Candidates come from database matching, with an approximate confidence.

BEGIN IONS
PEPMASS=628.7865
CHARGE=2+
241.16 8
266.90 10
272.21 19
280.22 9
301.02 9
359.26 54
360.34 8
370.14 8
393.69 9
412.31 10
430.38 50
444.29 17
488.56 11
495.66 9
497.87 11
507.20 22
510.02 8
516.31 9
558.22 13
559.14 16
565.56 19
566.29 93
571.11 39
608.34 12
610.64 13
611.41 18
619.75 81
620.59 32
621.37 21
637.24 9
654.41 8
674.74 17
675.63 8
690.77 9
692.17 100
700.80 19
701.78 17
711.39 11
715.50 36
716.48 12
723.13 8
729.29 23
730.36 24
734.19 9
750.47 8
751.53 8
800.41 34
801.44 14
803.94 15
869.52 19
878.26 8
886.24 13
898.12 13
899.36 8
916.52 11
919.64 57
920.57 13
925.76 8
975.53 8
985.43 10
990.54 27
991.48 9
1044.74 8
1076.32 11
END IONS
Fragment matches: 272.21 (y2+) | 359.26 (y3+) | 360.34 (y3+ isotope) | 412.31 (y4-H2O+) | 430.38 (y4+) | 444.29 (b5-H3PO4+) | 619.75 (precursor-H2O++) | 715.50 (y7+) | 716.48 (y7+ isotope) | 800.41 (b9-H3PO4+) | 801.44 (b9-H3PO4+ isotope) | 919.64 (y9+) | 920.57 (y9+ isotope) | 985.43 (b10+) | 990.54 (y10+) | 991.48 (y10+ isotope)
Matches:
* S[Phospho]VAGFDGIASPR (99%)
PTMs: phosphorylation on S1 | Error: -1.1 ppm | Intensity explained: 36% | Backbone bonds with an ion: 6 of 11 | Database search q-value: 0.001 | Order not shown by the fragments: S1-V2, G4-F5, D6-I8, P11-R12

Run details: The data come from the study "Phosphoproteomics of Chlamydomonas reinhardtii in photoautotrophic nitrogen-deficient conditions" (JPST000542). Experimental condition: organism: Chlamydomonas reinhardtii; material: cells; genotype: wild type; medium: photoautotrophic, nitrogen-deficient, air with 5% CO2. The protease here was trypsin. Mass spectrometer used: LTQ Orbitrap. Fragment masses are of low resolution, good to about 0.5 m/z.